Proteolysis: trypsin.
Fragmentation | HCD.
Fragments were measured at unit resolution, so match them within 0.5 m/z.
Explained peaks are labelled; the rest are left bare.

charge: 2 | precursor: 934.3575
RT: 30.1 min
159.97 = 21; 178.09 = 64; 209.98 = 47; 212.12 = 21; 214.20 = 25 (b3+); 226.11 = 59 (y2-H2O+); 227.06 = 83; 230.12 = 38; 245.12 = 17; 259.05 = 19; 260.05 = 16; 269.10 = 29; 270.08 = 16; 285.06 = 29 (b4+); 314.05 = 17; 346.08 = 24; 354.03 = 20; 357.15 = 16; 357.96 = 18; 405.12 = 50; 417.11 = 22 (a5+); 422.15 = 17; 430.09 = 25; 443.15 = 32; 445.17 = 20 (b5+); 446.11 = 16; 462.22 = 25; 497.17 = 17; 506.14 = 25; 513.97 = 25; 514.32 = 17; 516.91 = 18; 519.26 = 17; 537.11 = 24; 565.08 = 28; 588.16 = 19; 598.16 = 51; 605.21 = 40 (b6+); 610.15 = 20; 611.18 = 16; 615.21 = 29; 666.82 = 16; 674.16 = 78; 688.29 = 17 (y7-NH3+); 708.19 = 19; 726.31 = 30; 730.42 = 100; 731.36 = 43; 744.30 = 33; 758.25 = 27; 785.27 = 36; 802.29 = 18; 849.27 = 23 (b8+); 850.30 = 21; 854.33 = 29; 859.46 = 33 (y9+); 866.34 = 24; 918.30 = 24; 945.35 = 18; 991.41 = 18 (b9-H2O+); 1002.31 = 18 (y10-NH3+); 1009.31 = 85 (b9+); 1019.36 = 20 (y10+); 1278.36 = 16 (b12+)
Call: VGGAC[Carbamidomethyl]C[Carbamidomethyl]PM[Oxidation]C[Carbamidomethyl]PGDSTGTQP (strong, 90%)
Formula: C71H114N22O29S4; Calculated monoisotopic mass: 1866.7005 Da; Error: -0.0 ppm; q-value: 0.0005; Observed mass: 1866.700 Da; Residues whose order the peaks leave open: V1-G3, P7-M8, P10-D12, S13-P18